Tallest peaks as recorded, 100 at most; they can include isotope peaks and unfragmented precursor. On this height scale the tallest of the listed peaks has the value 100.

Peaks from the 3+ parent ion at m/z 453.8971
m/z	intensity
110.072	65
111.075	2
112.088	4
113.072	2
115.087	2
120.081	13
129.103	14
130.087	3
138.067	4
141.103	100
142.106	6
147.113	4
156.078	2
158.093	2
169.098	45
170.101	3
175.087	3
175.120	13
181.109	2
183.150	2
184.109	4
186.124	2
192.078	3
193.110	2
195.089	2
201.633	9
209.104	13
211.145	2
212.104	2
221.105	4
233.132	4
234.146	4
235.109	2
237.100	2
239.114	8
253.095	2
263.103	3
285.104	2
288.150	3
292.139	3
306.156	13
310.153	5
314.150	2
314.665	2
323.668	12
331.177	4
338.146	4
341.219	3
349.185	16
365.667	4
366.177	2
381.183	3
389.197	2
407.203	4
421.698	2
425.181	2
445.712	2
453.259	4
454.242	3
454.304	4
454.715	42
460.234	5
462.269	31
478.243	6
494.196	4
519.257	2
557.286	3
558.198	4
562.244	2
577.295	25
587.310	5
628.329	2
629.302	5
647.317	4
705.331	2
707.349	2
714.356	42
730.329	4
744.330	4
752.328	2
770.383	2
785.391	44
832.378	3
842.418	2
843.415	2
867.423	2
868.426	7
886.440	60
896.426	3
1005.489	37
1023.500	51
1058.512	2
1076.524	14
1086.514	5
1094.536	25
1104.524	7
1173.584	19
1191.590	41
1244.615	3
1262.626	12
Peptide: PAPAHTAHDISSR
Conf.: confident, 99%
Mods: none | Monoisotopic mass: 1358.6691 Da | Precursor mass error: +0.3 ppm | Share of listed intensity explained: 76% | Cleavages seen: 11 of 12 | From protein: DUF6895 domain-containing protein (SRIMR7_36805, A0ABY3ZC97) | Position in protein: 3-15 | Species: Streptomyces rimosus | Precursor neutral mass: 1358.669 Da | Stretches of unproven order: none
What each peak is:
175.120  y1
349.185  y3
462.269  y4
577.295  y5
714.356  y6
785.391  y7
886.440  y8
1023.500  y9
1094.536  y10
1191.590  y11
1262.626  y12
169.098  b2
288.150  b6++
323.668  b7++
158.093  y1-NH3
331.177  y3-H2O
868.426  y8-H2O
1005.489  y9-H2O
1076.524  y10-H2O
1173.584  y11-H2O
1244.615  y12-H2O
557.286  b6-H2O
314.665  b7-H2O++
141.103  a2
181.109  int(AH-CO)
209.104  int(AH)
221.105  int(HT-H2O)
239.114  int(HT)
253.095  int(HD)
292.139  int(AHT-H2O)
306.156  int(PAH)
310.153  int(AHT)
366.177  int(HDI)
407.203  int(PAHT)
425.181  int(TAHD)
478.243  int(PAHTA)
110.072  imm(H)
112.088  imm(R-NH3)
111.075  imm(H) M+1
142.106  a2 M+1
170.101  b2 M+1

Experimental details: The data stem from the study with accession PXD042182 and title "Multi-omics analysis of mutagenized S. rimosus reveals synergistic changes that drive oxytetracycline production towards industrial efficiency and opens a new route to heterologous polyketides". The specimen is from Streptomyces rimosus subsp. rimosus. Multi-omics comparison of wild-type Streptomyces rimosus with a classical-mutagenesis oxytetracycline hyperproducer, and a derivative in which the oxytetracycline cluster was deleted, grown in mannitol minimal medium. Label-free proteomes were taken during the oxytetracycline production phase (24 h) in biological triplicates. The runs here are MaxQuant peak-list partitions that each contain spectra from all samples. Digestion was done with trypsin. MS used: Q Exactive HF. Fragments with a clear isotope pattern were recalculated as singly charged ions.